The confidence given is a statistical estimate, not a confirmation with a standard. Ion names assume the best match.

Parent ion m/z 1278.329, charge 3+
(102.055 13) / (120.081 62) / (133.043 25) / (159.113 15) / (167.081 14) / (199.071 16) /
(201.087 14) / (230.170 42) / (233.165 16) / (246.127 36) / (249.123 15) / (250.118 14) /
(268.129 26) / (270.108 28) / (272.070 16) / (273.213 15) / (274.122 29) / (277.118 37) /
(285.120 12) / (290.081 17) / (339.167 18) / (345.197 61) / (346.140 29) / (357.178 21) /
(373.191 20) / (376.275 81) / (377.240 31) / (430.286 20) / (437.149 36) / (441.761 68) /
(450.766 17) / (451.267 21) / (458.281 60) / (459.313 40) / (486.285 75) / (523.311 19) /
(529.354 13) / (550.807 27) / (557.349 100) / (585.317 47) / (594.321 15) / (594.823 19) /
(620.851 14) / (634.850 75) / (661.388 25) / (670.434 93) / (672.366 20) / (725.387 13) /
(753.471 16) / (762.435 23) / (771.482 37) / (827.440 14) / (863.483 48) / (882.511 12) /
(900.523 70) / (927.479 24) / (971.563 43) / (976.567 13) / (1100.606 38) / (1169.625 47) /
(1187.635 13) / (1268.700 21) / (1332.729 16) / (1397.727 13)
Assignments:
* 557.349 = b3
* 670.434 = b4
* 376.275 = y1
* 900.523 = b6
* 120.081 = F immonium
* 345.197 = b1
* 458.281 = b2
* 863.483 = y5-CH4SO
* 1169.625 = b9-H2O
* 971.563 = b7
* 230.170 = whole tag
* 459.313 = y2-CH4SO
* 1100.606 = b8
* 771.482 = b5
* 277.118 = internal FE
* 246.127 = internal C[Carbamidomethyl]L-CO
* 437.149 = internal FEC[Carbamidomethyl]
* 274.122 = internal C[Carbamidomethyl]L
* 133.043 = C(cam) immonium
* 661.388 = y3-CH4SO
* 927.479 = y5
* 762.435 = y4-CH4SO
* 1268.700 = b10-H2O
* 357.178 = internal PSTA
* 373.191 = internal C[Carbamidomethyl]LV
* 430.286 = a2
* 523.311 = y2
* 290.081 = internal EC[Carbamidomethyl]
* 753.471 = b5-H2O
* 272.070 = internal EC[Carbamidomethyl]-H2O
* 1332.729 = y10-CH4SO
* 249.123 = internal FE-CO
* 201.087 = internal EA
* 102.055 = E immonium
* 529.354 = a3
* 1187.635 = b9
* 976.567 = y6-CH4SO
* 725.387 = y3
* 882.511 = b6-H2O
Candidate peptides:
1) [TMT6plex]-DIVLTEAESVGSSAIFEC[Carbamidomethyl]LVSPSTAITTW[Oxidation]M[Oxidation]K[TMT6plex] | tentative

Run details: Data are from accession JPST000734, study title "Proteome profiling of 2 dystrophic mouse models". This one is from Mus musculus. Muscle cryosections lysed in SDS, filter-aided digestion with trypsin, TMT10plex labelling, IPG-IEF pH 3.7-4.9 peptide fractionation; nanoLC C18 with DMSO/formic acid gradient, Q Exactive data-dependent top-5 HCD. Sample conditions: strain: C57BL/6 background; material: tibialis anterior muscle; health: mixed: healthy and Duchenne muscular dystrophy models; time: 80 weeks of age; multiplexed genotypes: wild type, mdx, mdx52 (3 mice each); fraction: IEF fraction 17. Proteins were digested with trypsin. Instrument used: Q Exactive. Fragmentation used: HCD.